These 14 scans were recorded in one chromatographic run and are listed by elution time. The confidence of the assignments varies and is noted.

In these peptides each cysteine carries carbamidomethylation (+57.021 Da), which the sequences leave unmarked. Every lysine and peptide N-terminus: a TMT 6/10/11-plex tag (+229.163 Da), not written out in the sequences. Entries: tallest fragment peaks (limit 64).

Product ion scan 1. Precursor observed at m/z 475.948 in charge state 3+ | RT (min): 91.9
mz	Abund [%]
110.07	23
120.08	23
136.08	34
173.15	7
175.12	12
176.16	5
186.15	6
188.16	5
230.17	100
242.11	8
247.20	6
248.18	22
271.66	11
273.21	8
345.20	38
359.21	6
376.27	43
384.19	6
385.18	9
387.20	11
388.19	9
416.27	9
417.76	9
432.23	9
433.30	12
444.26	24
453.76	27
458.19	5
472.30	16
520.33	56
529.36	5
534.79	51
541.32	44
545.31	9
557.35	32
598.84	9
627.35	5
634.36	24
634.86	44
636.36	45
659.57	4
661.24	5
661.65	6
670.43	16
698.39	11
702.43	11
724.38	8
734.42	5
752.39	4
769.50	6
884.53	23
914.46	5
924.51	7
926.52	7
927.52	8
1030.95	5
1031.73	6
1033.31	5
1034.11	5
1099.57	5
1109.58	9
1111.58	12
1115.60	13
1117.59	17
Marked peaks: 376.27 [y1 +K]; 433.30 [y2 +G]; 520.33 [y3 +S]; 541.32 [y8++]; 345.20 [b1 +D]; 444.26 [b2 +V]; 557.35 [b3 +I]; 670.43 [b4 +I]; 769.50 [b5 +V]; 416.27 [a2]; 529.36 [a3]; 230.17 [tag ion]
Candidate: DVIIVDSGK and a sodium ion in place of a proton (+21.982 Da), position not fixed by the fragments [highly likely]

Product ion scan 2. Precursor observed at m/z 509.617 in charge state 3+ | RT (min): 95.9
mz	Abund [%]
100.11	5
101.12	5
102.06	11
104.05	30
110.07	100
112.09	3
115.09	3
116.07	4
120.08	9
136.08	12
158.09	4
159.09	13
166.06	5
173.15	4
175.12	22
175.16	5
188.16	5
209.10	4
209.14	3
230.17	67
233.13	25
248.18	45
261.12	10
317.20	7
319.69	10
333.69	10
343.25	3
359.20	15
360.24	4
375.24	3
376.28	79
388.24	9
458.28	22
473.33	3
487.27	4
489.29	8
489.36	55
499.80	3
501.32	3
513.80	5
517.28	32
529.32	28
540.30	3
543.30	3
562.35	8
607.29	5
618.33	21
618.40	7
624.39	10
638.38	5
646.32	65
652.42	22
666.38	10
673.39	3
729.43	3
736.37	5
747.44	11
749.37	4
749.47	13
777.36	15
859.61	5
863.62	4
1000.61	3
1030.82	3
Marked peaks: 376.28 [y1 +K]; 489.36 [y2 +L]; 652.42 [y3 +Y]; 749.47 [y4 +P]; 375.24 [y4++]; 317.20 [b1 +S]; 388.24 [b2 +A]; 517.28 [b3 +E]; 646.32 [b4 +E]; 777.36 [b5 +M]; 360.24 [a2]; 489.29 [a3]; 618.33 [a4]; 749.37 [a5]; 102.06 [immonium E]; 104.05 [immonium M]; 136.08 [immonium Y]; 230.17 [tag ion]
Candidate: SAEEMPYLK selected as M+1 [almost certain]
Intensity explained: 50% | Residues whose order the peaks leave open: none

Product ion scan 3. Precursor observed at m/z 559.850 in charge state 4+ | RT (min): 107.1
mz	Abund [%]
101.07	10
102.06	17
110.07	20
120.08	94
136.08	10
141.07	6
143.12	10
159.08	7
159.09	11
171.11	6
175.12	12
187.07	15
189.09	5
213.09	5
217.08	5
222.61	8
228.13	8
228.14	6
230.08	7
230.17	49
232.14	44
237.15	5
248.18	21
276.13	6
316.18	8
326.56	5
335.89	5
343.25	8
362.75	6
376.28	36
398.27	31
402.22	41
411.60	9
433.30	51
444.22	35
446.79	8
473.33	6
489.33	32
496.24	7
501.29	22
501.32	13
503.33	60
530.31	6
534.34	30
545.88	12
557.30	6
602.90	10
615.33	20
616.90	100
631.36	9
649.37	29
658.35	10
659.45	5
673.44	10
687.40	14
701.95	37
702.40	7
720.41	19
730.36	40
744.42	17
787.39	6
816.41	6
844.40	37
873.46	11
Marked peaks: 376.28 [y1 +K]; 433.30 [y2 +G]; 534.34 [y3 +T]; 649.37 [y4 +D]; 720.41 [y5 +A]; 362.75 [b2++ +HK]; 398.27 [b3++ +A]; 446.79 [b4++ +P]; 503.33 [b5++ +I]; 335.89 [b5+++]; 616.90 [b7++ +IN]; 411.60 [b7+++]; 673.44 [b8++ +I]; 701.95 [b9++ +G]; 631.36 [y4-H2O]; 316.18 [y4-H2O++]; 702.40 [y5-H2O]; 110.07 [immonium H]; 230.17 [tag ion]
Candidate: HKAPIINIGIADTGK selected as M+1 [almost certain]
Intensity explained: 43% | Residues whose order the peaks leave open: H1-K2, I6-N7

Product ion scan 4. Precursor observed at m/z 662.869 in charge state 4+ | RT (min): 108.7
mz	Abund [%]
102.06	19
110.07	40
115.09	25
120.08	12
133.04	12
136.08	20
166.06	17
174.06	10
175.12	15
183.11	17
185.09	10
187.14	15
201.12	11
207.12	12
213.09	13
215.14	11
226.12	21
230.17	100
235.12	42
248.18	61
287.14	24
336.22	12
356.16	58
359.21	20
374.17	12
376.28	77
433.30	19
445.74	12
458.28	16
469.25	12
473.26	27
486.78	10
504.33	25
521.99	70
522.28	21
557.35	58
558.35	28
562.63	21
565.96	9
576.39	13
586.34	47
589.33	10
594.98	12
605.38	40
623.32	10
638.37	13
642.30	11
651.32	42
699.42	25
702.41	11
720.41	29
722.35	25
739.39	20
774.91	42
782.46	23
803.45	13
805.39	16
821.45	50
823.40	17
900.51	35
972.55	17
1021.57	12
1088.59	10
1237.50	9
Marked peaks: 376.28 [y1 +K]; 576.39 [y3 +SL]; 972.55 [y7]; 486.78 [y7++]; 473.26 [b3 +GEG]; 586.34 [b4 +I]; 699.42 [b5 +L]; 558.35 [a4]; 102.06 [immonium E]; 136.08 [immonium Y]; 230.17 [tag ion]
Candidate: GEGILPDGGEYKPPSDSLK selected as M+2 [more likely than not]

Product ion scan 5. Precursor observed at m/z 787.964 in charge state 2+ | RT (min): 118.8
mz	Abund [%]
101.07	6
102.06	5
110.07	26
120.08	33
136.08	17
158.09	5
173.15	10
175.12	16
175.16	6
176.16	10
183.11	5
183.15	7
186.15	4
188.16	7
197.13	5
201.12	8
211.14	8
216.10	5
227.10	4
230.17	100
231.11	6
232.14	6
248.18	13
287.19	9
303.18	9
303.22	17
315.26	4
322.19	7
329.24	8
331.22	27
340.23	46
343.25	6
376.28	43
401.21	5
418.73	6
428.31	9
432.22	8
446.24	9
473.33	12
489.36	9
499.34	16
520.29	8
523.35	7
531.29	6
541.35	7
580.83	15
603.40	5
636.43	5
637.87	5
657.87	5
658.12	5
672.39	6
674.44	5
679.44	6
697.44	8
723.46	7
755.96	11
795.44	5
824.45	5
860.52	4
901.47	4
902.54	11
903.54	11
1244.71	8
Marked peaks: 376.28 [y1 +K]; 489.36 [y2 +I]; 603.40 [y3 +N]; 674.44 [y4 +A]; 902.54 [y6 +PM]; 331.22 [b1 +T]; 541.35 [b3 +PI]; 672.39 [b4 +M]; 523.35 [b3-H2O]; 303.22 [a1]; 230.17 [tag ion]; 903.54 [y6 13C]
Candidate: TPIMPMANIK selected as M+1 [almost certain]
Intensity explained: 34% | Residues whose order the peaks leave open: P2-I3, P5-M6

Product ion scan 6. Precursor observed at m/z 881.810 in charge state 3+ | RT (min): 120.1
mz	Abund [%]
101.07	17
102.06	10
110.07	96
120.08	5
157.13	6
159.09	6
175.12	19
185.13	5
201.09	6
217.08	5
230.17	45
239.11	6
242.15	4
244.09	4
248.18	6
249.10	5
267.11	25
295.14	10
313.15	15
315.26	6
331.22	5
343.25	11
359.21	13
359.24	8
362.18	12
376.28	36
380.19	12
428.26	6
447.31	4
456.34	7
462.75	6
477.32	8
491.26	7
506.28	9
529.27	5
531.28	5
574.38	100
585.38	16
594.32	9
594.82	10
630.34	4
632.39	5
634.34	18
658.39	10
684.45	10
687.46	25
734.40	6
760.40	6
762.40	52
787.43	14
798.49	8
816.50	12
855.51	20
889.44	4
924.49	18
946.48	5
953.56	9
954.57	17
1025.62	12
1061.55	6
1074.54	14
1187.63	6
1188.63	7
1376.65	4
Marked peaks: 175.12 [y1 +R]; 359.24 [y3 +AL]; 658.39 [y6 +AVE]; 787.43 [y7 +E]; 924.49 [y8 +H]; 462.75 [y8++]; 1061.55 [y9 +H]; 531.28 [y9++]; 1376.65 [y12 +DAE]; 343.25 [b1 +L]; 456.34 [b2 +L]; 585.38 [b3 +E]; 684.45 [b4 +V]; 798.49 [b5 +N]; 855.51 [b6 +G]; 954.57 [b7 +V]; 1025.62 [b8 +A]; 315.26 [a1]; 101.07 [immonium Q]; 102.06 [immonium E]; 110.07 [immonium H]; 230.17 [tag ion]
Candidate: LLEVNGVALQDAEHHEAVEALR selected as M+1 [almost certain]
Intensity explained: 41% | Residues whose order the peaks leave open: L9-Q10, D11-E13, A17-E19, A20-L21

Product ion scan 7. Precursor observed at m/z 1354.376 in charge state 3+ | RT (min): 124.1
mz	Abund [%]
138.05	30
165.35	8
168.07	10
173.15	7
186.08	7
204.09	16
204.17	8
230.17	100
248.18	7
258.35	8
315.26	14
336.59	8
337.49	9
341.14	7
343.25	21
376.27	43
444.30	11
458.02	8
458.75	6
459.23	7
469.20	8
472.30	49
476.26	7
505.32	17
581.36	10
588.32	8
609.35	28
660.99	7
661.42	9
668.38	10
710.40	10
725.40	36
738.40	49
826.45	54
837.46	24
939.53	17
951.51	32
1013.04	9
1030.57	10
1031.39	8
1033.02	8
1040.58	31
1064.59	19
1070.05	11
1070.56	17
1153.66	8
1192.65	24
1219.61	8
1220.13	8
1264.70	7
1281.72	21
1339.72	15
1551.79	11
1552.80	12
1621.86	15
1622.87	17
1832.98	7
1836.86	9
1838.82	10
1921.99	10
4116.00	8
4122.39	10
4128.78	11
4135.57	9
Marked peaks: 376.27 [y1 +K]; 505.32 [y2 +E]; 668.38 [y3 +Y]; 725.40 [y4 +G]; 826.45 [y5 +T]; 939.53 [y6 +I]; 1040.58 [y7 +T]; 1153.66 [y8 +I]; 1281.72 [y9 +Q]; 1621.86 [y12 +PQD]; 343.25 [b1 +L]; 472.30 [b2 +E]; 609.35 [b3 +H]; 738.40 [b4 +E]; 837.46 [b5 +V]; 951.51 [b6 +N]; 476.26 [b6++]; 1064.59 [b7 +I]; 1192.65 [b8 +Q]; 1339.72 [b9 +F]; 1551.79 [b11 +PD]; 1070.05 [b14++ +KDD]; 1219.61 [b17++ +GNQ]; 1264.70 [y9-NH3]; 588.32 [b8-NH3++]; 315.26 [a1]; 444.30 [a2]; 581.36 [a3]; 710.40 [a4]; 341.14 [internal PQD]; 469.20 [internal QPQD]; 230.17 [tag ion]; 1070.56 [b14++ 13C]; 1552.80 [b11 13C]; 1622.87 [y12 13C]
Candidate: LEHEVNIQFPDKDDGNQPQDQITITGYEK selected as M+2 [highly likely]
Intensity explained: 74% | Residues whose order the peaks leave open: P10-D11, K12-D14, G15-Q17, P18-D20

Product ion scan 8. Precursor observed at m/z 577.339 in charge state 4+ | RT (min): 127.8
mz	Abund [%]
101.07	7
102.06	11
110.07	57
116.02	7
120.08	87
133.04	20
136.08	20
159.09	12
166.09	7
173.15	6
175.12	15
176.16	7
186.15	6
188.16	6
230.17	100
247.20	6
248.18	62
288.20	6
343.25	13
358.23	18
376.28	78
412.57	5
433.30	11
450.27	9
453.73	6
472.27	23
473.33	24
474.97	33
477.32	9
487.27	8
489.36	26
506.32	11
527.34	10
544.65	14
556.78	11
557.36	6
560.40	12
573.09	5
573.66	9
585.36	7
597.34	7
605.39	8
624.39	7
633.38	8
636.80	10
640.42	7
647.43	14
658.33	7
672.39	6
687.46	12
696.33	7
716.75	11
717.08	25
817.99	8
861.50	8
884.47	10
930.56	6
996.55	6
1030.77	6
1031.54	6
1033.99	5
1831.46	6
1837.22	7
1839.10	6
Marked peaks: nothing assigned
Candidate: no confident match

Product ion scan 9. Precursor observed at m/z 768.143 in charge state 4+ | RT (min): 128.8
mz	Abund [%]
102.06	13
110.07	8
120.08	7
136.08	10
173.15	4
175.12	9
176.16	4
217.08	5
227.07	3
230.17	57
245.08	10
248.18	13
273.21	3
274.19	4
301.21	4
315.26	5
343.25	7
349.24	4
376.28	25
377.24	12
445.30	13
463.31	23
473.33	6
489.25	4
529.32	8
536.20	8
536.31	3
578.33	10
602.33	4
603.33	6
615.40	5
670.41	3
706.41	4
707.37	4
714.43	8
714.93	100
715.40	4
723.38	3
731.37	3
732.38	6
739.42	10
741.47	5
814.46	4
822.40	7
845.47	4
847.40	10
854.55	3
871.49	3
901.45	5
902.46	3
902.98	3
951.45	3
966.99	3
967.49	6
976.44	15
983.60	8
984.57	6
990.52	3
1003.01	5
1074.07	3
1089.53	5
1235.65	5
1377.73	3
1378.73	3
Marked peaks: 376.28 [y1 +K]; 463.31 [y2 +S]; 578.33 [y3 +D]; 707.37 [y4 +E]; 822.40 [y5 +D]; 951.45 [y6 +E]; 377.24 [b1 +F]; 603.33 [b3 +PE]; 732.38 [b4 +E]; 847.40 [b5 +D]; 976.44 [b6 +E]; 1089.53 [b7 +I]; 966.99 [b12++]; 445.30 [y2-H2O]; 349.24 [a1]; 602.33 [internal EKD]; 731.37 [internal EKDE]; 102.06 [immonium E]; 120.08 [immonium F]; 230.17 [tag ion]; 967.49 [b12++ 13C]
Candidate: FPEEDEILEKDEALEDEDSK selected as M+2 [almost certain]
Intensity explained: 42% | Residues whose order the peaks leave open: P2-E3, L8-E12, A13-L14

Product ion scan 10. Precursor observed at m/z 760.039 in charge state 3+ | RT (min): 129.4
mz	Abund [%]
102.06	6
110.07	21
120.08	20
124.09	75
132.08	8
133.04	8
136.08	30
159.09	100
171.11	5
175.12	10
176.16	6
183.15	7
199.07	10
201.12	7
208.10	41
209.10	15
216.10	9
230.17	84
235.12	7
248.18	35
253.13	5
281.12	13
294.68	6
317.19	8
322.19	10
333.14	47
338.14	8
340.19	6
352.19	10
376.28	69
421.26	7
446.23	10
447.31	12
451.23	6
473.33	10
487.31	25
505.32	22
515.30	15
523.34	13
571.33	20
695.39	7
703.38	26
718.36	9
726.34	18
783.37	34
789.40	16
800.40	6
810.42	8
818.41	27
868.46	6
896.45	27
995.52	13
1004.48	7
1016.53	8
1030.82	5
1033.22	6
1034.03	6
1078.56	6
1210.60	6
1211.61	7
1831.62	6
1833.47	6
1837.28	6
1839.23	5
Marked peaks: 376.28 [y1 +K]; 523.34 [y2 +F]; 695.39 [y4 +GD]; 810.42 [y5 +D]; 718.36 [b4]; 789.40 [b5 +A]; 1016.53 [b7 +IN]; 102.06 [immonium E]; 120.08 [immonium F]; 136.08 [immonium Y]; 230.17 [tag ion]
Candidate: LN(deam)MEAINYM(ox)AADGDFK [more likely than not]

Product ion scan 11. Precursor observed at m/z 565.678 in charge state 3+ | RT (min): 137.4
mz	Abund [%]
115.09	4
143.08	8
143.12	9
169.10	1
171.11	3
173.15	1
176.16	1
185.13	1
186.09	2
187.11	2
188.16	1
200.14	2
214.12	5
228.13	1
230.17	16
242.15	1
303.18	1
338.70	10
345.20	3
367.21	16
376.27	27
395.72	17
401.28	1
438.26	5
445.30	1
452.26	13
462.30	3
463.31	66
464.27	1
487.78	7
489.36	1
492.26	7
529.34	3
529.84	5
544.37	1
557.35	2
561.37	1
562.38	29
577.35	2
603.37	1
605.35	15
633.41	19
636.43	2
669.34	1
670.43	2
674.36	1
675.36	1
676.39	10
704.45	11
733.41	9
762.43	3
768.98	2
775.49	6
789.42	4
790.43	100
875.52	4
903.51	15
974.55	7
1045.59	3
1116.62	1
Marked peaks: 376.27 [y1 +K]; 733.41 [y4 +WGN]; 367.21 [y4++]; 790.43 [y5 +G]; 395.72 [y5++]; 903.51 [y6 +I]; 452.26 [y6++]; 974.55 [y7 +A]; 487.78 [y7++]
Candidate: MKAIGWGNK selected as M+3 [more likely than not]

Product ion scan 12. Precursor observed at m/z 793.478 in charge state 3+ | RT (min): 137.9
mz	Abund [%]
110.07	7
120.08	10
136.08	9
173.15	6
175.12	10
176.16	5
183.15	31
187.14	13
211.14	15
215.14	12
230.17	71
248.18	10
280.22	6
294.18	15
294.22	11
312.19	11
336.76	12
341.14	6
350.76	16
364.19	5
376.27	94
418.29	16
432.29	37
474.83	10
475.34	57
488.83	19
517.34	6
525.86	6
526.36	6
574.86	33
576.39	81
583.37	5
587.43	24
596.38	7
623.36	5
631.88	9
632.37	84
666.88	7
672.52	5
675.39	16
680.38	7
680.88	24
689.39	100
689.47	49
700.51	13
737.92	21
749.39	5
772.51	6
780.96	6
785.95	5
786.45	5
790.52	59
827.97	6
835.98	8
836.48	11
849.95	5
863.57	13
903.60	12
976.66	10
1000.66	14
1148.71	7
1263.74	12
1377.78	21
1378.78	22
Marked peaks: 376.27 [y1 +K]; 475.34 [y2 +V]; 576.39 [y3 +T]; 689.47 [y4 +L]; 790.52 [y5 +T]; 903.60 [y6 +L]; 1000.66 [y7 +P]; 587.43 [b1 +K]; 294.22 [b1++]; 700.51 [b2 +I]; 350.76 [b2++]; 863.57 [b3 +Y]; 432.29 [b3++]; 976.66 [b4 +I]; 488.83 [b4++]; 517.34 [b5++ +G]; 1148.71 [b6 +D]; 574.86 [b6++]; 1263.74 [b7 +D]; 632.37 [b7++]; 1377.78 [b8 +N]; 689.39 [b8++]; 737.92 [b9++ +P]; 772.51 [y5-H2O]; 623.36 [b7-H2O++]; 680.38 [b8-H2O++]; 680.88 [b8-NH3++]; 785.95 [b10-NH3++]; 835.98 [b11-H2O++]; 836.48 [b11-NH3++]; 672.52 [a2]; 183.15 [internal PL-CO]; 187.14 [internal LT-CO]; 211.14 [internal PL]; 215.14 [internal LT]; 294.18 [internal PLT-H2O]; 312.19 [internal PLT]; 136.08 [immonium Y]; 230.17 [tag ion]; 786.45 [b10-NH3++ 13C]; 1378.78 [b8 13C]
Candidate: KIYIGDDNPLTLTVK selected as M+1 [almost certain]
Intensity explained: 85% | Residues whose order the peaks leave open: none

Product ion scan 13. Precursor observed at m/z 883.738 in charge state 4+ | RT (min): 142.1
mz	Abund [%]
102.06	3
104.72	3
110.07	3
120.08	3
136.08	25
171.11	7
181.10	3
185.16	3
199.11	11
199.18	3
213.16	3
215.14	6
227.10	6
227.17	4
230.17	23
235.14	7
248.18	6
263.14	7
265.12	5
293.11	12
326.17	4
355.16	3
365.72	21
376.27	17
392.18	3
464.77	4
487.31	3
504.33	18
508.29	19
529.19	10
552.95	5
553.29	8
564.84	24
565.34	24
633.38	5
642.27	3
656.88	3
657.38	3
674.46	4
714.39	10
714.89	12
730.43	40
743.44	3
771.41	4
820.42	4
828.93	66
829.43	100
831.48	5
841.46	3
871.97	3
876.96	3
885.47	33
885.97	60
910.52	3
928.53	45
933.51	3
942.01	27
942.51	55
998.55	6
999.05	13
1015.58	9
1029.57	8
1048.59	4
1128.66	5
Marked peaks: 376.27 [y1 +K]; 504.33 [y2 +Q]; 633.38 [y3 +E]; 730.43 [y4 +P]; 365.72 [y4++]; 831.48 [y5 +T]; 928.53 [y6 +P]; 464.77 [y6++]; 1029.57 [y7 +T]; 674.46 [b2 +SK]; 1015.58 [b5 +PED]; 508.29 [b5++]; 1128.66 [b6 +L]; 564.84 [b6++]; 656.88 [b8++ +PS]; 714.39 [b9++ +D]; 771.41 [b10++ +N]; 828.93 [b11++ +D]; 885.47 [b12++ +I]; 942.01 [b13++ +L]; 998.55 [b14++ +I]; 487.31 [y2-NH3]; 910.52 [y6-H2O]; 820.42 [b11-NH3++]; 171.11 [internal TP-CO]; 181.10 [internal TP-H2O]; 185.16 [internal IV-CO]; 199.11 [internal TP]; 199.18 [internal IL-CO]; 213.16 [internal IV]; 215.14 [internal LT]; 227.10 [internal PE]; 227.17 [internal IL]; 235.14 [internal VY-CO]; 263.14 [internal VY]; 265.12 [internal YE-CO]; 293.11 [internal YE]; 326.17 [internal DLP]; 355.16 [internal PEQ]; 392.18 [internal VYE]; 529.19 [internal PSDND]; 642.27 [internal PSDNDI]; 102.06 [immonium E]; 136.08 [immonium Y]; 230.17 [tag ion]; 565.34 [b6++ 13C]; 657.38 [b8++ 13C]; 714.89 [b9++ 13C]; 829.43 [b11++ 13C]; 885.97 [b12++ 13C]; 942.51 [b13++ 13C]; 999.05 [b14++ 13C]
Candidate: SKPEDLPSDNDILIVYELTPTPEQK selected as M+3 [almost certain]
Intensity explained: 95% | Residues whose order the peaks leave open: S1-K2, P3-D5, P7-S8, V15-L18

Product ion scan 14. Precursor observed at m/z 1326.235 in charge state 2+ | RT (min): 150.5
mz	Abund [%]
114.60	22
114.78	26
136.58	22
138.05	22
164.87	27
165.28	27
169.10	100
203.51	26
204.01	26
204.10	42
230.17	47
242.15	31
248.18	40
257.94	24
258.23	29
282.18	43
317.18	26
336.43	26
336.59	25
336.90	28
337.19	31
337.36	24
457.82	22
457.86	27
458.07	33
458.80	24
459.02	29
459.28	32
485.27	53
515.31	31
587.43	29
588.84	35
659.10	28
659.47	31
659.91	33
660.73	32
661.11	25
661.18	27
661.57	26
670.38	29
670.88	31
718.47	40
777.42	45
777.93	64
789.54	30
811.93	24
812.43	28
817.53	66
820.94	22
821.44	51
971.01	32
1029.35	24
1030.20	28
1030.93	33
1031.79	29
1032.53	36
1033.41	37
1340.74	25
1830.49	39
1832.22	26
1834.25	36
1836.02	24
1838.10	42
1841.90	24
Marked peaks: 204.10 [y2 +QG]; 317.18 [y3 +L]; 485.27 [y5 +PA]; 587.43 [b1 +K]; 718.47 [b2 +M]; 817.53 [b3 +V]; 820.94 [b10++]; 811.93 [b10-H2O++]; 789.54 [a3]; 230.17 [tag ion]; 812.43 [b10-H2O++ 13C]; 821.44 [b10++ 13C]
Candidate: KMVPDFYVDSIADLLPALQG selected as M+1 [highly likely]
Intensity explained: 22% | Residues whose order the peaks leave open: P4-S10, I11-L15, P16-A17, Q19-G20

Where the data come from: Species of origin: Mus musculus. The sample: material: primary lung fibroblasts; tmt channels: control, hypoosmotic, hyperosmotic, low temperature, high temperature (duplicates) mixed in one run. Digest: trypsin. Tandem mass spectra were obtained on Q Exactive by means of HCD fragmentation.